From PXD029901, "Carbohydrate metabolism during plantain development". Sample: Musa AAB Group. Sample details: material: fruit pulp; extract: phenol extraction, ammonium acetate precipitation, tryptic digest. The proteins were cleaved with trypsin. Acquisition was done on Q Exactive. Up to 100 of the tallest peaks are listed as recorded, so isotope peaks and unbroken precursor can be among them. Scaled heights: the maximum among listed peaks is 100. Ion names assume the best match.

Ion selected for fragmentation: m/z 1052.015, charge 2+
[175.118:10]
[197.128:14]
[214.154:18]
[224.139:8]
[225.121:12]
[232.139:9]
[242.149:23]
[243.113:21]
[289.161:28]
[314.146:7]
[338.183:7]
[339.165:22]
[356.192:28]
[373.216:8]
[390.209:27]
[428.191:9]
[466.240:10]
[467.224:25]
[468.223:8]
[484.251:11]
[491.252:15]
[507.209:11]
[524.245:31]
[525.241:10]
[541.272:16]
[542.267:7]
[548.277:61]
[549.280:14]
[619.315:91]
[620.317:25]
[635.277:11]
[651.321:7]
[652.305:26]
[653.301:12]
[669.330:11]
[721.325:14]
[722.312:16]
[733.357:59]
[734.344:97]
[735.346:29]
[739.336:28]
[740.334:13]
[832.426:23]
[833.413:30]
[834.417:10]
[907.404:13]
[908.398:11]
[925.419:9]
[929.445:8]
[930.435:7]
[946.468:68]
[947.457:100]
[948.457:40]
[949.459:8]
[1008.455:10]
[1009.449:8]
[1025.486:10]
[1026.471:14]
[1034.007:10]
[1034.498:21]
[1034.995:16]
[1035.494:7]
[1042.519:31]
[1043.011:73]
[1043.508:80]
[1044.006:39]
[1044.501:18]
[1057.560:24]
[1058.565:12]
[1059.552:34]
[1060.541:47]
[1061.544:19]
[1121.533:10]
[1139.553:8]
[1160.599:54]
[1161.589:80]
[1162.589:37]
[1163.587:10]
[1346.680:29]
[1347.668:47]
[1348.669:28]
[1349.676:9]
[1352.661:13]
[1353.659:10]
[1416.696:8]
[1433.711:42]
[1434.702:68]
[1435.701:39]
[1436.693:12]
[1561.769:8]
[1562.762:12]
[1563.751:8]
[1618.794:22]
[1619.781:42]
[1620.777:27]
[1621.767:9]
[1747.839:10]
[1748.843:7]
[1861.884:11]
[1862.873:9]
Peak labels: y_1 = 175.12, y_2 = 232.14, y_3 = 289.16, y_4 = 390.21, y_5 = 491.25, y_6 = 548.28, y_7 = 619.32, y_8 = 734.34, y_9 = 833.41, y_10 = 947.46, y_11 = 1060.54, y_12 = 1161.59, y_13 = 1347.67, y_14 = 1434.70, y_15 = 1562.76, y_16 = 1619.78, y_17 = 1747.84, y_18 = 1861.88, b_2 = 242.15, b_3 = 356.19, b_4 = 484.25, b_5 = 541.27, b_6 = 669.33, y_10-H2O = 929.45, y_10-NH3 = 930.44, y_11-H2O = 1042.52, y_14-H2O = 1416.70, b_2-H2O = 224.14, b_2-NH3 = 225.12, b_3-H2O = 338.18, b_3-NH3 = 339.17, b_4-H2O = 466.24, b_4-NH3 = 467.22, b_5-NH3 = 524.25, b_6-H2O = 651.32, b_6-NH3 = 652.31, b_7-NH3 = 739.34, b_8-NH3 = 925.42, b_9-H2O = 1025.49, b_9-NH3 = 1026.47, b_10-NH3 = 1139.55, b_12-NH3 = 1352.66, a_2 = 214.15, parent-H2O 2+ = 1043.01, internal-QGQ = 314.15, internal-NQGQ = 428.19, b_4-NH3 isotope = 468.22, y_6 isotope = 549.28, y_7 isotope = 620.32, y_8 isotope = 735.35, b_7-NH3 isotope = 740.33, y_9 isotope = 834.42, y_10 isotope = 948.46, y_10 2nd isotope = 949.46, parent-H2O 2+ isotope = 1043.51, parent-H2O 2+ 2nd isotope = 1044.01, parent-H2O 2+ 3rd isotope = 1044.50, y_11 isotope = 1061.54, y_12 isotope = 1162.59, y_12 2nd isotope = 1163.59, y_13 isotope = 1348.67, y_13 2nd isotope = 1349.68, b_12-NH3 isotope = 1353.66, y_14 isotope = 1435.70, y_14 2nd isotope = 1436.69, y_16 isotope = 1620.78, y_16 2nd isotope = 1621.77, y_17 isotope = 1748.84, y_18 isotope = 1862.87
Ranking:
- QLNQGQSWTINVN(deam)AGTTGGR [favoured]
- QLNQGQSWTIN(deam)VNAGTTGGR [outside chance]
Protein match: (wild Malaysian banana) hypothetical protein (GSMUA_179380.1, A0A804JN51); Position in protein: 50-69